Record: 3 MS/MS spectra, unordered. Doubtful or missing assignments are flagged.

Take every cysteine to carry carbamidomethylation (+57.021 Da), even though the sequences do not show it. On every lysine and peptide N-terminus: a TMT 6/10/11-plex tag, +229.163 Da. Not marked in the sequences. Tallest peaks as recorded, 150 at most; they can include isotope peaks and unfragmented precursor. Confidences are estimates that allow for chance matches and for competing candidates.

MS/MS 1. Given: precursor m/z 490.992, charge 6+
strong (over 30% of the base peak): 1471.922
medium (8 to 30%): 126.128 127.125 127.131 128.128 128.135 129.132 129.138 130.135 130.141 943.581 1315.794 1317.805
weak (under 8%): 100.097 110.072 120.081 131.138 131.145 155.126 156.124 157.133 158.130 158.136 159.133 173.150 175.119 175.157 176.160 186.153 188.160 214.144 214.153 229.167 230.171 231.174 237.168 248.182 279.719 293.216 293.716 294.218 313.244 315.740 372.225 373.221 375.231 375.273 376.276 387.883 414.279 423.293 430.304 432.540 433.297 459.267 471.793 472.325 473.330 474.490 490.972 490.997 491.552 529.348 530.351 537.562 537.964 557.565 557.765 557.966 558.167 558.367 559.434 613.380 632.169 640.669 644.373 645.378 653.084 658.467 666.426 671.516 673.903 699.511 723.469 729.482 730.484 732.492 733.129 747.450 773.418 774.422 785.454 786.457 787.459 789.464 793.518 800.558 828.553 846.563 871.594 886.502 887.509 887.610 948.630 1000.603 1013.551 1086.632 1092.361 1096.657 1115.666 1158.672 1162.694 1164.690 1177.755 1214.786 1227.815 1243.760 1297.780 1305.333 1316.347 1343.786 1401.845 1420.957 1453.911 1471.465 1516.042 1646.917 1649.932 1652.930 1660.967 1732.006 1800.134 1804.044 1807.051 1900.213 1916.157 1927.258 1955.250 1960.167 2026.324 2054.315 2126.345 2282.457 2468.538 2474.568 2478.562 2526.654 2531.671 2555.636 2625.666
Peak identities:
y1+ +K 376.276
y2+ +P 473.330
y2++ 237.168
cleaved tag 230.171
reporter ion 126.128
reporter ion 127.125
reporter ion 127.131
reporter ion 128.128
reporter ion 128.135
reporter ion 129.132
reporter ion 129.138
reporter ion 130.135
reporter ion 130.141
reporter ion 131.138
reporter ion 131.145
cleaved tag iso1 231.174
Match: VKYSKYKPLSKPK (55%)

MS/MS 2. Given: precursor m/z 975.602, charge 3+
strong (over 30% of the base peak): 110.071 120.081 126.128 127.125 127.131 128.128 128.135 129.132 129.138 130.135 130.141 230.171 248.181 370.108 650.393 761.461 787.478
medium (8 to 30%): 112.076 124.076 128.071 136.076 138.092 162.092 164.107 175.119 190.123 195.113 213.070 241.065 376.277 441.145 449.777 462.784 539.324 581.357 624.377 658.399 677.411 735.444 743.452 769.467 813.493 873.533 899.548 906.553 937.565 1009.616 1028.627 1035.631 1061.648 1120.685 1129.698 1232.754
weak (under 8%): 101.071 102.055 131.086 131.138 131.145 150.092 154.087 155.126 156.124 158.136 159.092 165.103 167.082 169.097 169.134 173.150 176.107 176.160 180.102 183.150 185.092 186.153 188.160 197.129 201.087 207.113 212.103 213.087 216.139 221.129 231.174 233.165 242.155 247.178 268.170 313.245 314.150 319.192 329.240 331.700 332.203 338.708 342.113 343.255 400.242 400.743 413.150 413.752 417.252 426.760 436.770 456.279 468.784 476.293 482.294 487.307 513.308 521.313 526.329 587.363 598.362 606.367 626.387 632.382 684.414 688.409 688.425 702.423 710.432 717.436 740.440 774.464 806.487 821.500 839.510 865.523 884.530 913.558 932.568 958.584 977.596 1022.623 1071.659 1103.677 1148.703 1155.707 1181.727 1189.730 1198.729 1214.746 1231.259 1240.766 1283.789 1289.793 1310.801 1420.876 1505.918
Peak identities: no assignments
Match: unidentified

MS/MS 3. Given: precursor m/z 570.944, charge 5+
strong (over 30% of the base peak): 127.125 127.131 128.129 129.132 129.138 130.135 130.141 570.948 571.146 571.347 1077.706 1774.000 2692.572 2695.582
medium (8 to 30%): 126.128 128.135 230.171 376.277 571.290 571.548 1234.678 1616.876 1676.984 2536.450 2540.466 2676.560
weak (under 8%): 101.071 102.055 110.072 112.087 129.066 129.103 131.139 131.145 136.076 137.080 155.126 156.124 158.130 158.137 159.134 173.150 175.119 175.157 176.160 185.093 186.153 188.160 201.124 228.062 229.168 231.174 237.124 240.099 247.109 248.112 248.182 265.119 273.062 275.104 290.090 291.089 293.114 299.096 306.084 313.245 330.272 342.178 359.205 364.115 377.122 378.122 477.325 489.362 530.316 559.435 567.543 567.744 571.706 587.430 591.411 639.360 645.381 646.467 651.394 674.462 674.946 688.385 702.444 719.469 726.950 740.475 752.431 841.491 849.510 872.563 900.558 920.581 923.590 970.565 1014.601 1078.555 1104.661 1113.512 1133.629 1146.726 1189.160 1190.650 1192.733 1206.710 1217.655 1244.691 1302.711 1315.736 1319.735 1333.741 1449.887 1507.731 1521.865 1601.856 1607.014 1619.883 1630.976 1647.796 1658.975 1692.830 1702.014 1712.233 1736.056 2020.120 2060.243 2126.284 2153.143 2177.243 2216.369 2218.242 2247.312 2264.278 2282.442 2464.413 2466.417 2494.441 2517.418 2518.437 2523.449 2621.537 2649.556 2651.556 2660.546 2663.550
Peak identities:
y1+ +K 376.277
y14+ 2177.243
y15+ +S 2264.278
b1+ +K 587.430
b2+ +S 674.462
b9+ 1736.056
y11-H2O+ 1601.856
a1+ 559.435
a2+ 646.467
parent-NH3^5 567.543
parent^5 570.948
Imm-E 102.055
Imm-H 110.072
cleaved tag 230.171
reporter ion 126.128
reporter ion 127.125
reporter ion 127.131
reporter ion 128.129
reporter ion 128.135
reporter ion 129.132
reporter ion 129.138
reporter ion 130.135
reporter ion 130.141
reporter ion 131.139
reporter ion 131.145
cleaved tag iso1 231.174
parent-NH3^5 iso1 567.744
parent^5 iso1 571.146
parent^5 iso2 571.347
parent^5 iso3 571.548
Match: KSKSIIDEFLHINDFK (25%)

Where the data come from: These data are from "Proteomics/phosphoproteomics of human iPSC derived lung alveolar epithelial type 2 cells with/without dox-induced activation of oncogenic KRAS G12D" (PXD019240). The specimen is from Homo sapiens. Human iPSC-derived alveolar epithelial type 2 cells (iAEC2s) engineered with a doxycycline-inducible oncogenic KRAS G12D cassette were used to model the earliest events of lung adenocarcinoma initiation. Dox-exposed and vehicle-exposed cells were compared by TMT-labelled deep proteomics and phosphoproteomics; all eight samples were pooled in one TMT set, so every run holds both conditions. The peptides result from digestion with trypsin. Instrument of acquisition: Q Exactive HF-X. Multiply charged fragments may be listed at their singly charged m/z, since the data were charge-deconvoluted.